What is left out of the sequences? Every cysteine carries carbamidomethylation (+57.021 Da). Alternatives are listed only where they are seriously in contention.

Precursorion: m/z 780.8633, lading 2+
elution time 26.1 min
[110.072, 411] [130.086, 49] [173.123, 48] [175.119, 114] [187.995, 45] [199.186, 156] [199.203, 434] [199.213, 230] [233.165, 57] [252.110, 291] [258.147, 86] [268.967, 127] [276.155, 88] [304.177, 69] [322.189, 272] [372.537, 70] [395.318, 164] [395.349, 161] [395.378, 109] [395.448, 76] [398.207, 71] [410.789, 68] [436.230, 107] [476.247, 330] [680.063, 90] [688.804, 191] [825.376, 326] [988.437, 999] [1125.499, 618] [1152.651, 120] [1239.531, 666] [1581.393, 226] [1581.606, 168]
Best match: ALHNHYFSDETAR
Confidence: near certain
Monoisotopic mass: 1559.7117 Da
Precursor mass error: +0.2 ppm
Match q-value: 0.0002
Precursor neutral mass: 1559.712 Da
Fragment matches:
- immonium H, 110.072
- y1, 175.119
- int HN, 252.110
- b3-18, 304.177
- b3, 322.189
- b4, 436.230
- y4, 476.247
- y11^2, 688.804
- y7, 825.376
- y8, 988.437
- y9, 1125.499
- y10, 1239.531

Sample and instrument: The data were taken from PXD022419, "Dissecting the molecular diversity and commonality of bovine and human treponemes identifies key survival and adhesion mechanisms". The sample: organism: Treponema phagedenis; material: cell pellet. Enzymatic digestion was performed using trypsin. Run on Q Exactive.